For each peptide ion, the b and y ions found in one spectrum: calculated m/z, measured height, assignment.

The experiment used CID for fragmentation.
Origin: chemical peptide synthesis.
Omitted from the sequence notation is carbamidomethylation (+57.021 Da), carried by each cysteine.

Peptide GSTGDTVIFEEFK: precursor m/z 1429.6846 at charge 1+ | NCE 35
418.1569 2 b5
423.2238 2 y3
519.2045 7 b6
552.2664 12 y4
618.2729 6 b7
699.3348 87 y5
731.3570 7 b8
812.4189 69 y6
878.4254 9 b9
911.4873 16 y7
1007.4680 15 b10
1012.5350 100 y8
1127.5619 9 y9
1136.5106 23 b11
1184.5834 23 y10
1283.5790 17 b12
1285.6311 17 y11
1372.6631 4 y12

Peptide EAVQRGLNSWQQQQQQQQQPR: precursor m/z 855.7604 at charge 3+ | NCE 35
272.1717 67 y2
300.1554 1 b3
321.1719 1 b6^2+
328.6774 1 y5^2+
392.7067 2 y6^2+
400.2303 45 y3
428.2140 2 b4
456.7359 4 y7^2+
478.2514 1 b9^2+
520.7653 10 y8^2+
528.2889 41 y4
571.2911 3 b10^2+
584.3151 17 b5
584.7945 17 y9^2+
635.3204 5 b11^2+
641.3365 16 b6
648.8238 23 y10^2+
656.3475 49 y5
699.3497 12 b12^2+
712.8531 26 y11^2+
754.4206 34 b7
763.3790 31 b13^2+
784.4060 51 y6
805.8928 14 y12^2+
827.4083 55 b14^2+
849.4088 1 y13^2+
868.4636 28 b8
891.4375 36 b15^2+
906.4302 24 y14^2+
912.4646 42 y7
955.4668 58 b16^2+
955.4955 58 b9
962.9723 1 y15^2+
991.4830 12 y16^2+
1040.5232 29 y8
1069.5336 10 y17^2+
1083.5254 100 b18^2+
1133.5629 17 y18^2+
1141.5748 27 b10
1168.5818 17 y9
1196.0811 2 b20^2+
1218.6156 1 y20^2+
1269.6334 23 b11
1296.6404 11 y10
1397.6920 12 b12
1424.6989 3 y11
1525.7506 8 b13
1653.8092 3 b14
1781.8678 1 b15
1909.9264 1 b16

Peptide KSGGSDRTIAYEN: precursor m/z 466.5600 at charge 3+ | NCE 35
133.0608 3 y1
137.0815 1 b3^2+
165.5922 1 b4^2+
209.1082 1 b5^2+
216.1343 1 b2
262.1034 4 y2
273.1557 1 b3
344.6723 1 b7^2+
395.1961 1 b8^2+
417.2092 1 b5
425.1667 4 y3
433.7220 1 y7^2+
451.7382 15 b9^2+
487.2567 30 b10^2+
491.2354 1 y8^2+
496.2038 2 y4
532.2361 1 b6
534.7515 1 y9^2+
563.2622 1 y10^2+
568.7884 32 b11^2+
591.7729 2 y11^2+
609.2878 1 y5
633.3097 100 b12^2+
635.2889 7 y12^2+
688.3373 1 b7
710.3356 1 y6
789.3849 1 b8
866.4366 1 y7
973.5061 1 b10
981.4636 1 y8

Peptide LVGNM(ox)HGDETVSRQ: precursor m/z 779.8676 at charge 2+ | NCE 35
270.1812 1 b3
303.1775 3 y2
363.1736 1 b7^2+
384.2242 2 b4
390.2096 22 y3
446.2120 1 y8^2+
485.2084 1 b9^2+
489.2780 7 y4
514.7414 7 y9^2+
531.2595 5 b5
585.2664 1 b11^2+
588.2591 7 y10^2+
590.3256 19 y5
628.7824 1 b12^2+
645.2806 9 y11^2+
668.3185 18 b6
673.7913 100 y12^2+
706.8330 31 b13^2+
719.3682 43 y6
723.3255 26 y13^2+
725.3399 11 b7
834.3952 8 y7
840.3669 24 b8
891.4166 49 y8
969.4095 11 b9
1028.4756 43 y9
1070.4572 4 b10
1169.5255 12 b11
1175.5110 9 y10
1256.5576 2 b12
1289.5538 1 y11
1346.5753 6 y12

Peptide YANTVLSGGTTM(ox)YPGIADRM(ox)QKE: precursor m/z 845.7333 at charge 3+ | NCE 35
276.1283 1 y4^2+
276.1554 1 y2
349.1506 1 b3
354.1789 1 y5^2+
404.2140 1 y3
411.6924 1 y6^2+
447.2109 1 y7^2+
450.1983 1 b4
532.2637 5 y9^2+
549.2667 3 b5
551.2494 1 y4
580.7900 2 y10^2+
662.3217 2 y11^2+
662.3508 2 b6
707.3505 1 y5
735.8394 1 y12^2+
749.3828 1 b7
786.3633 1 y13^2+
806.4043 1 b8
836.8871 1 y14^2+
863.4258 1 b9
865.3978 3 y15^2+
893.9086 17 y16^2+
937.4246 28 y17^2+
964.4734 1 b10
993.9666 100 y18^2+
1006.4986 1 y8
1043.5009 19 y19^2+
1063.5200 1 y9
1065.5211 1 b11
1066.4930 1 b20^2+
1094.0247 6 y20^2+
1130.5223 1 b21^2+
1151.0461 5 y21^2+
1160.5729 1 y10
1186.5647 1 y22^2+
1194.5697 1 b22^2+
1212.5565 1 b12
1323.6361 1 y11
1375.6199 1 b13
1470.6715 1 y12
1529.6941 1 b15
1571.7192 1 y13
1642.7781 1 b16
1828.8422 1 b18
1873.8419 1 y17

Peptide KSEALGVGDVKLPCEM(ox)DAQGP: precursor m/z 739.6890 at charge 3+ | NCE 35
216.1343 1 b2
265.1526 1 b5^2+
301.1506 1 y3
343.1976 1 b7^2+
345.1768 1 b3
372.1878 1 y4
416.2140 1 b4
429.2218 1 b9^2+
487.2147 1 y5
529.2980 2 b5
542.8035 5 b11^2+
586.3195 1 b6
599.3455 22 b12^2+
631.2812 1 y11^2+
634.2501 2 y6
647.8719 3 b13^2+
680.8154 3 y12^2+
685.3879 6 b7
727.8872 8 b14^2+
742.4094 1 b8
763.2927 1 y7
766.8396 3 y14^2+
792.4085 4 b15^2+
816.3738 1 y15^2+
844.8846 1 y16^2+
857.4363 4 b9
865.9262 6 b16^2+
901.4266 1 y17^2+
923.3234 6 y8
923.4397 6 b17^2+
936.9451 1 y18^2+
956.5048 8 b10
958.9583 24 b18^2+
1001.4664 1 y19^2+
1020.3761 9 y9
1022.9875 100 b19^2+
1044.9824 2 y20^2+
1051.4983 40 b20^2+
1084.5997 1 b11
1133.4602 4 y10
1197.6837 1 b12
1261.5552 1 y11
1294.7366 1 b13
1360.6235 1 y12
1454.7672 1 b14
1475.6505 1 y13
1583.8098 1 b15

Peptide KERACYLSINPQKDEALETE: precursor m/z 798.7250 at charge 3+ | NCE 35
243.1452 1 b4^2+
249.1081 5 y2
258.1448 2 b2
323.1605 1 b5^2+
378.1507 1 y3
404.6922 1 b6^2+
414.2459 2 b3
461.2342 4 b7^2+
467.7218 2 y8^2+
485.2831 1 b4
491.2348 2 y4
531.7511 1 y9^2+
561.2922 9 b9^2+
562.2719 3 y5
580.2775 6 y10^2+
618.3137 23 b10^2+
637.2990 2 y11^2+
645.3137 1 b5
666.8401 8 b11^2+
691.3145 4 y6
693.8410 7 y12^2+
730.8694 12 b12^2+
737.3570 10 y13^2+
806.3414 1 y7
808.3770 3 b6
852.4303 5 b14^2+
875.4307 11 y15^2+
916.9516 10 b15^2+
921.4611 3 b7
934.4364 3 y8
952.4702 29 b16^2+
955.4460 5 y16^2+
1008.4931 5 b8
1009.0122 55 b17^2+
1062.4950 4 y9
1069.0151 11 y18^2+
1073.5334 100 b18^2+
1121.5771 3 b9
1124.0574 18 b19^2+
1133.5365 26 y19^2+
1159.5477 7 y10
1235.6201 4 b10
1273.5907 3 y11
1386.6747 1 y12
1460.7314 1 b12
1473.7068 1 y13
1749.8541 1 y15

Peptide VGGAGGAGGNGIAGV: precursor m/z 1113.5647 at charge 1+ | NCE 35
359.2289 1 y4
399.1987 3 b6
416.2504 1 y5
470.2358 4 b7
527.2573 2 b8
584.2787 7 b9
587.3148 7 y7
644.3362 25 y8
698.3217 29 b10
715.3734 13 y9
755.3431 11 b11
772.3948 16 y10
829.4163 38 y11
868.4272 100 b12
900.4534 18 y12
939.4643 81 b13
957.4749 60 y13
996.4857 37 b14
1014.4963 25 y14

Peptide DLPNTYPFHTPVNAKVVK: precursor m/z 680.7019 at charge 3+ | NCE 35
229.1183 3 b2
237.1759 1 y4^2+
246.1812 1 y2
326.1711 1 b3
345.2496 1 y3
379.2502 1 y7^2+
427.7766 2 y8^2+
440.2140 1 b4
473.3446 1 y4
478.3004 2 y9^2+
541.2617 3 b5
543.2562 1 b9^2+
544.3817 1 y5
620.3641 2 y11^2+
642.3064 10 b11^2+
658.4246 6 y6
668.8904 43 y12^2+
691.8406 13 b12^2+
704.3250 4 b6
750.4221 17 y13^2+
757.4930 1 y7
784.3806 1 b14^2+
800.9459 15 y14^2+
801.3777 15 b7
848.4281 2 b15^2+
854.5458 15 y8
857.9674 14 y15^2+
897.9623 11 b16^2+
906.4938 100 y16^2+
947.4965 12 b17^2+
948.4462 5 b8
955.5935 3 y9
1085.5051 1 b9
1092.6523 1 y10
1186.5527 1 b10
1283.6055 1 b11
1336.7736 1 y12

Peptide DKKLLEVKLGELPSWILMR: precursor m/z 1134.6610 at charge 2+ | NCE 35
372.2242 1 b3
419.2435 3 y3
485.3082 3 b4
532.3276 3 y4
534.3448 1 b9^2+
598.3923 7 b5
601.3235 1 y10^2+
627.3768 2 b11^2+
657.8655 1 y11^2+
718.4069 2 y5
727.4349 11 b6
732.4453 1 b13^2+
771.4473 1 y13^2+
805.4389 3 y6
826.5033 33 b7
869.0009 1 b15^2+
892.5106 5 y15^2+
902.4917 70 y7
925.5429 2 b16^2+
949.0526 6 y16^2+
954.5983 17 b8
1013.1001 11 y17^2+
1015.5757 44 y8
1047.6052 5 b18^2+
1067.6823 57 b9
1077.1476 100 y18^2+
1124.7037 8 b10
1144.6183 18 y9

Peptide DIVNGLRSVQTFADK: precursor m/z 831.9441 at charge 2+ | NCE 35
262.1397 8 y2
328.1867 4 b3
333.1768 12 y3
404.7136 1 y7^2+
428.2378 3 b8^2+
442.2296 3 b4
448.2296 5 y8^2+
480.2453 18 y4
499.2511 2 b5
526.2802 4 y9^2+
581.2930 23 y5
592.3251 7 b11^2+
611.3329 13 y11^2+
612.3351 6 b6
665.8593 4 b12^2+
668.3544 14 y12^2+
701.3779 9 b13^2+
709.3515 21 y6
717.8886 38 y13^2+
758.8914 5 b14^2+
768.4363 22 b7
774.4307 100 y14^2+
808.4199 12 y7
855.4683 7 b8
895.4520 12 y8
954.5367 27 b9
1051.5531 12 y9
1082.5953 40 b10
1164.6372 3 y10
1183.6429 31 b11
1221.6586 11 y11
1330.7114 29 b12
1335.7015 10 y12
1401.7485 43 b13
1434.7699 3 y13
1516.7754 46 b14
1547.8540 1 y14

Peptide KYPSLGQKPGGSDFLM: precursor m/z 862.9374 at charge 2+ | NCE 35
263.1424 1 y2
292.1656 7 b2
389.2183 1 b3
410.2108 1 y3
476.2339 2 y9^2+
476.2504 2 b4
500.2847 1 b9^2+
525.2377 1 y4
540.2631 1 y10^2+
557.3062 1 b11^2+
568.7739 1 y11^2+
589.3344 8 b5
612.2698 5 y5
625.3159 3 y12^2+
646.3559 6 b6
658.3357 24 b13^2+
668.8319 2 y13^2+
669.2913 2 y6
717.3583 100 y14^2+
726.3127 2 y7
731.8699 11 b14^2+
774.4145 34 b7
788.4119 70 b15^2+
798.8900 76 y15^2+
823.3655 61 y8
902.5094 42 b8
951.4604 16 y9
999.5622 1 b9
1056.5836 4 b10
1079.5190 3 y10
1113.6051 2 b11
1136.5405 31 y11
1200.6372 2 b12
1249.6245 8 y12
1315.6641 7 b13
1336.6566 6 y13
1433.7094 62 y14
1462.7325 1 b14
1575.8165 1 b15
1596.7727 5 y15

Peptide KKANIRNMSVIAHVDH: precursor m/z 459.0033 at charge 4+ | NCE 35
129.1022 1 b2^2+
136.0555 1 y2^2+
148.0973 1 b4^3+
156.0768 13 y1
164.6208 1 b3^2+
169.7485 1 y4^3+
185.7919 1 b5^3+
193.4276 1 y5^3+
231.1223 1 y6^3+
254.1192 30 y4^2+
257.1972 1 b2
264.1451 1 y7^3+
271.1037 9 y2
278.1843 1 b5^2+
289.6377 17 y5^2+
293.1557 1 y8^3+
319.5201 1 b8^3+
346.1797 20 y6^2+
348.5308 5 b9^3+
356.2348 3 b6^2+
370.1721 22 y3
395.7140 3 y7^2+
413.2563 4 b7^2+
419.2483 2 b11^3+
426.8839 6 y11^3+
439.2299 9 y8^2+
442.2773 4 b4
442.9273 17 b12^3+
464.5786 1 y12^3+
478.7766 1 b8^2+
488.6136 10 b13^3+
502.5929 5 y13^3+
504.7502 11 y9^2+
507.2310 38 y4
521.6364 3 b14^3+
522.2925 14 b9^2+
555.3613 9 b5
559.9788 33 b15^3+
561.7717 1 y10^2+
568.9703 66 y15^3+
571.8268 100 b10^2+
578.2681 45 y5
628.3688 20 b11^2+
639.8222 2 y11^2+
663.8874 31 b12^2+
691.3522 12 y6
696.3643 1 y12^2+
711.4624 6 b6
732.4168 2 b13^2+
753.3857 3 y13^2+
781.9510 1 b14^2+
788.9043 8 y14^2+
790.4206 5 y7
825.5054 1 b7
839.4645 1 b15^2+
877.4526 1 y8
1008.4931 1 y9
1043.5779 1 b9
1122.5360 1 y10
1142.6462 1 b10

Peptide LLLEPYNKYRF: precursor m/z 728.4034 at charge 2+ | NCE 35
227.1754 7 b2
322.1874 3 y2
340.2595 5 b3
364.1979 1 y5^2+
445.7296 1 y6^2+
469.3021 5 b4
485.2507 8 y3
486.2816 2 b8^2+
494.2560 39 y7^2+
558.7773 4 y8^2+
566.3548 1 b5
613.3456 4 y4
615.3193 30 y9^2+
645.8639 14 b10^2+
671.8613 13 y10^2+
843.4611 1 b7
890.4519 5 y6
971.5560 3 b8
987.5047 100 y7
1116.5472 17 y8
1134.6194 1 b9
1229.6313 12 y9
1290.7205 1 b10
1342.7155 1 y10